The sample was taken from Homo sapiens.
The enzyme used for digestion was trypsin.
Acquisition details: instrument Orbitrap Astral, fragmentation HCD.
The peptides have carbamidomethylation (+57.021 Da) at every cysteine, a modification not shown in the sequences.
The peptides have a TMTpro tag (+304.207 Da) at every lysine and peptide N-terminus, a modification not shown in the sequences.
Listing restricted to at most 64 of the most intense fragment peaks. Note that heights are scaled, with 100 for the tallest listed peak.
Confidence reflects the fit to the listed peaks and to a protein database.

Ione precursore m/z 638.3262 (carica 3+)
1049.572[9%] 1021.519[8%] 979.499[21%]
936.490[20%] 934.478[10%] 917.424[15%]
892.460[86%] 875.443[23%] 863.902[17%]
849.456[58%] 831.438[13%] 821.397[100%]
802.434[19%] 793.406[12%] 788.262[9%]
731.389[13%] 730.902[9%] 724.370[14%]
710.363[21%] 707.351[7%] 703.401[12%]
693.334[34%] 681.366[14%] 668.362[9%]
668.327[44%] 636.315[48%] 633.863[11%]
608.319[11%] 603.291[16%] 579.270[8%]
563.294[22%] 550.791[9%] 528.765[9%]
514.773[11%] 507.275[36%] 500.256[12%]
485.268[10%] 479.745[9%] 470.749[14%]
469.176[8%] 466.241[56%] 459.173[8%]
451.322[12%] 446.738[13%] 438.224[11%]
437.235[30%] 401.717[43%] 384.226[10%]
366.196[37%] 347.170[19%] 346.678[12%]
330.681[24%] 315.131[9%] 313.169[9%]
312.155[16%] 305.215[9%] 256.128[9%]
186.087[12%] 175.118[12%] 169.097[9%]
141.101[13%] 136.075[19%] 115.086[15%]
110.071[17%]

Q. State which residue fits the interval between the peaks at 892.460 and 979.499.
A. Here the gap is 87.039, a match for serine (S) with its residue mass of 87.032.

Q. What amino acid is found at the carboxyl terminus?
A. It is arginine (R).

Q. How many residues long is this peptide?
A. The peptide is 15 residues long.

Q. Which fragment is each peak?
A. Imm-Y = 136.075, internal PA-CO = 141.101, internal PA = 169.097, y1+ = 175.118, internal GQ = 186.087, internal SPA = 256.128, whole tag = 305.215, internal EGQ = 315.131, y8-NH3++ = 438.224, y8++ = 446.738, y4+ = 466.241, b2+ = 507.275, a3+ = 608.319, b3+ = 636.315, b4+ = 693.334, y6-NH3+ = 707.351, y6+ = 724.370, a5+ = 793.406, b5+ = 821.397, y8-NH3+ = 875.443, y8+ = 892.460, b6+ = 934.478, y9+ = 979.499, b7+ = 1021.519

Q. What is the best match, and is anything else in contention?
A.
1. SDEGQLSPATR[Deamidated]GAYR	probable

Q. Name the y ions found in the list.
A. y1, y4, y6, y8 and y9.

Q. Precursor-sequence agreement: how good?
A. Theoretical m/z = 638.3276, thus error = -2.3 ppm.

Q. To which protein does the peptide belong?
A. Plectin (PLEC, Q15149), residues 714 to 728.